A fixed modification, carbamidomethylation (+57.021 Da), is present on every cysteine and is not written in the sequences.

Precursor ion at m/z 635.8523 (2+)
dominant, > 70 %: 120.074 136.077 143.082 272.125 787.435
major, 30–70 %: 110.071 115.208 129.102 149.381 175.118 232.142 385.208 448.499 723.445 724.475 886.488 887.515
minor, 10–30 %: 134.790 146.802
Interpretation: AAEIVDALALER
Probability: 0.90
Formula: C55H95N15O19 | Calculated monoisotopic mass: 1269.6929 Da | Error: -2.2 ppm | Explained intensity: 39% | Backbone bonds with an ion: 5 of 11 | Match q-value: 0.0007 | Species: Streptococcus pneumoniae | Residues whose order the peaks leave open: D6-E11
What each peak is:
175.118	y1
787.435	y7
886.488	y8
143.082	b2
272.125	b3
385.208	b4

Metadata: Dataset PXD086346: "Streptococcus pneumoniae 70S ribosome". Sample: Streptococcus pneumoniae TIGR4. The study checks for ribosomal protein bL27 and its N-terminal processing in purified 70S ribosomes of Streptococcus pneumoniae. Ribosomes from wild-type TIGR4 are compared with those from a TIGR4 mutant lacking the Prp protease, one run each. Recorded for this sample: strain: TIGR4; material: purified 70S ribosome; genotype: wild type; extract: in-gel trypsin digest, three gel slices. Cleavage enzyme: trypsin. The instrument was Q Exactive HF.